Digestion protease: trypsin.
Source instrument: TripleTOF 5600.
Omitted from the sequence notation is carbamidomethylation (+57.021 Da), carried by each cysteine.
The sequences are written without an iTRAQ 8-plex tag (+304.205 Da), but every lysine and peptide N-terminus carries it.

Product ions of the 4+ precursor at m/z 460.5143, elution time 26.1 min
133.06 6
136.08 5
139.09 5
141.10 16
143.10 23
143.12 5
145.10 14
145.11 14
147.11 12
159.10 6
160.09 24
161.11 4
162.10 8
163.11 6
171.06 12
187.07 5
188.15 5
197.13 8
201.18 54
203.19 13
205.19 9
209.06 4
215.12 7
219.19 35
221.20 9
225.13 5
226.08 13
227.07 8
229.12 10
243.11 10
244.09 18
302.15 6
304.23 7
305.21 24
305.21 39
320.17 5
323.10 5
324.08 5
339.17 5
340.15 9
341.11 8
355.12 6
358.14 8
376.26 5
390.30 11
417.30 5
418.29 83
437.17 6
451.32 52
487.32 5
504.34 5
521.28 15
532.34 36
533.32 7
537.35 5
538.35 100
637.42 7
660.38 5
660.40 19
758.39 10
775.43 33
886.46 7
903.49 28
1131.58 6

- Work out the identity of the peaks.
  m/z 451.32: y1
m/z 538.35: y2
m/z 637.42: y3
m/z 418.29: b1
m/z 532.34: b2
m/z 660.40: b3
m/z 775.43: b4
m/z 903.49: b5
m/z 1131.58: b7
m/z 758.39: b4-NH3
m/z 886.46: b5-NH3
m/z 390.30: a1
m/z 504.34: a2
m/z 229.12: LD internal
m/z 358.14: NQD internal
m/z 305.21: intact tag

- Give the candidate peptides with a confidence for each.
  LNQDQLDAVSK
Conf.: firm

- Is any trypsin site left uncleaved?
  No site was missed.